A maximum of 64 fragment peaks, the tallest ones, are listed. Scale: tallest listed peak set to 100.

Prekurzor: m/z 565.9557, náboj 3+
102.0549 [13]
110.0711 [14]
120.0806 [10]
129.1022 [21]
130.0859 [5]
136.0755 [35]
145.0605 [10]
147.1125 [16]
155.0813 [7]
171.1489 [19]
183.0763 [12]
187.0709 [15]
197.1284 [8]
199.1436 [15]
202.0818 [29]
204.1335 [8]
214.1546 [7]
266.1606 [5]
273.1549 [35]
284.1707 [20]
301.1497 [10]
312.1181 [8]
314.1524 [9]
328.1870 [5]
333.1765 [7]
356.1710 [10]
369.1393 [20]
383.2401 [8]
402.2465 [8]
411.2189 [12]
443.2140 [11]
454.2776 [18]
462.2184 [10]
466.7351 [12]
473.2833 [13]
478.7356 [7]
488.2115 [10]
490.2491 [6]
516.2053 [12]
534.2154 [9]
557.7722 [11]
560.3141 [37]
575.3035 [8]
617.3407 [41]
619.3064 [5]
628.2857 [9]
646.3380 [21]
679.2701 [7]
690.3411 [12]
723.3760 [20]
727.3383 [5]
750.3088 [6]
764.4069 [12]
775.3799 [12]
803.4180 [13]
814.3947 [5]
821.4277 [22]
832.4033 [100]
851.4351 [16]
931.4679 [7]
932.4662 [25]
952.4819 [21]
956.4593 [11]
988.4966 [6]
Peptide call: QLEHHVTGAYSALNR (probable, 90%)
Precursor mass error: -2.1 ppm
Share of listed intensity explained: 25%
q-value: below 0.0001
Precursor neutral mass: 1694.845 Da
Interpreted peaks:
m/z 402.2465: y3
m/z 473.2833: y4
m/z 560.3141: y5
m/z 723.3760: y6
m/z 851.4351: y8
m/z 952.4819: y9
m/z 628.2857: b5-NH3
m/z 314.1524: b5-H2O²⁺
m/z 443.2140: b8-NH3²⁺
m/z 956.4593: b9-NH3
m/z 478.7356: b9-NH3²⁺
m/z 214.1546: a2
m/z 102.0549: Imm-E
m/z 110.0711: Imm-H
m/z 136.0755: Imm-Y
Looks chimeric with: SGGVGEAIEEGK, charge 2, m/z 566.78; its peaks: b2 145.0605, y1 147.1125, b3 202.0818, y2 204.1335, b4 301.1497, y3 333.1765, y4 462.2184, y5 575.3035, y6 646.3380, y7 775.3799, y8 832.4033, y9 931.4679, y10 988.4966

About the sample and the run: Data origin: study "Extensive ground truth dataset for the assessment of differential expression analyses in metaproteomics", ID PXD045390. The sample was digested using trypsin. The mass spectrometer used was Orbitrap Exploris 480, with HCD as the fragmentation method.